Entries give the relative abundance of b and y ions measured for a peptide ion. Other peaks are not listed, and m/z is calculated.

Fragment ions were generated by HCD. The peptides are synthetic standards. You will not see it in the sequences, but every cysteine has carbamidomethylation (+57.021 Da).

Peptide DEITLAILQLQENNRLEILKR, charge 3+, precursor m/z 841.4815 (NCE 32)
175.119 244 y1+
245.077 696 b2+
303.214 12 y2+
358.161 180 b3+
416.298 15 y3+
459.209 205 b4+
464.309 7 y7++
521.330 12 y8++
529.382 61 y4+
572.293 39 b5+
578.352 57 y9++
642.873 59 y10++
643.330 129 b6+
658.425 9 y5+
706.902 140 y11++
756.414 41 b7+
763.444 195 y12++
771.509 17 y6+
827.473 361 y13++
869.498 10 b8+
884.015 755 y14++
940.557 650 y15++
976.076 999 y16++
997.531 6 b17++
1032.618 423 y17++
1083.142 656 y18++
1110.615 11 b19++
1110.641 11 b10+
1139.684 93 y19++
1155.696 7 y9+

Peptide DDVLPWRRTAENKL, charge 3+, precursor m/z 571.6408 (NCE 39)
132.102 671 y1+
231.061 999 b2+
260.197 236 y2+
330.130 719 b3+
570.301 847 b9++
635.854 601 y10++
670.341 566 b11++
675.367 166 y6+
692.396 535 y11++
727.363 638 b12++
741.931 122 y12++
791.410 664 b13++
799.444 96 y13++

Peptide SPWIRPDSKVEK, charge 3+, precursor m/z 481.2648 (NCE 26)
147.113 36 y1+
185.092 117 b2+
276.155 21 y2+
295.679 74 y5++
320.682 22 b5++
371.171 40 b3+
375.224 14 y3+
401.719 8 y7++
426.722 10 b7++
479.769 65 y8++
484.255 5 b4+
534.285 8 b9++
536.311 292 y9++
583.819 14 b10++
590.351 23 y5+
629.351 999 y10++
640.357 8 b5+
648.341 27 b11++
677.878 134 y11++
802.430 27 y7+
852.436 29 b7+

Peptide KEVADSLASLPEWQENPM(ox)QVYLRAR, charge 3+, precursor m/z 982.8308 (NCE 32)
175.119 668 y1+
246.156 218 y2+
258.145 759 b2+
357.213 999 b3+
402.257 115 y3+
428.250 597 b4+
543.277 813 b5+
575.313 122 y9++
630.309 297 b6+
632.335 232 y10++
678.405 178 y5+
743.393 384 b7+
814.430 345 b8+
853.925 210 y13++
901.463 203 b9+
966.973 742 y15++
1014.547 456 b10+
1023.515 228 y16++
1067.031 604 y17++
1102.549 476 y18++
1202.608 486 y20++
1260.121 257 y21++
1263.663 572 y10+
1295.640 296 y22++
1345.174 264 y23++

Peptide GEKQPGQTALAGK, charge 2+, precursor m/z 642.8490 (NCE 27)
147.113 13 y1+
187.071 15 b2+
204.134 56 y2+
275.171 54 y3+
315.166 143 b3+
388.255 27 y4+
443.225 416 b4+
459.293 18 y5+
485.769 14 y10++
540.278 11 b5+
549.817 178 y11++
560.340 23 y6+
614.338 4 y12++
688.399 4 y7+
725.358 12 b7+
745.420 33 y8+
826.405 4 b8+
842.473 999 y9+
897.442 14 b9+
970.532 130 y10+
1010.527 29 b10+
1081.564 37 b11+
1138.585 8 b12+

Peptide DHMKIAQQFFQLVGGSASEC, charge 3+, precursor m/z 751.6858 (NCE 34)
179.048 999 y1+
253.093 170 b2+
308.091 85 y2+
384.134 77 b3+
395.123 74 y3+
412.708 3 b7++
466.160 18 y4+
476.737 30 b8++
512.229 31 b4+
550.271 75 b9++
553.192 6 y5+
610.214 4 y6+
623.805 82 b10++
625.313 50 b5+
667.235 35 y7+
687.835 248 b11++
696.350 46 b6+
744.377 132 b12++
766.304 8 y8+
793.911 23 b13++
822.422 9 b14++
824.408 32 b7+
850.932 4 b15++
879.388 3 y9+
894.448 4 b16++
935.462 8 y17++
952.467 30 b8+
1099.535 25 b9+
1246.604 18 b10+
1374.662 7 b11+

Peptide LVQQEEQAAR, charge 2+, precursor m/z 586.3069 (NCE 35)
175.119 272 y1+
213.160 353 b2+
246.156 228 y2+
317.193 354 y3+
341.218 171 b3+
416.201 25 y7++
445.252 361 y4+
469.277 32 b4+
480.231 124 y8++
529.765 39 y9++
574.294 458 y5+
598.320 31 b5+
703.337 786 y6+
831.396 925 y7+
959.454 999 y8+
1058.522 76 y9+

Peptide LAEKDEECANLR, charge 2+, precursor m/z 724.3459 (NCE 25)
175.119 106 y1+
185.128 284 b2+
288.203 35 y2+
314.171 177 b3+
402.246 62 y3+
442.266 92 b4+
473.283 97 y4+
557.293 157 b5+
567.764 783 y9++
632.285 931 y10++
633.314 270 y5+
667.804 597 y11++
686.336 147 b6+
762.356 258 y6+
815.378 126 b7+
891.399 383 y7+
1006.426 999 y8+
1046.446 24 b9+
1134.521 177 y9+
1263.563 178 y10+
1273.573 37 b11+

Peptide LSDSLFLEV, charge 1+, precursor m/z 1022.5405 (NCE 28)
201.123 201 b2+
247.129 132 y2+
316.150 207 b3+
403.182 642 b4+
507.281 117 y4+
516.266 479 b5+
663.335 999 b6+
905.461 246 b8+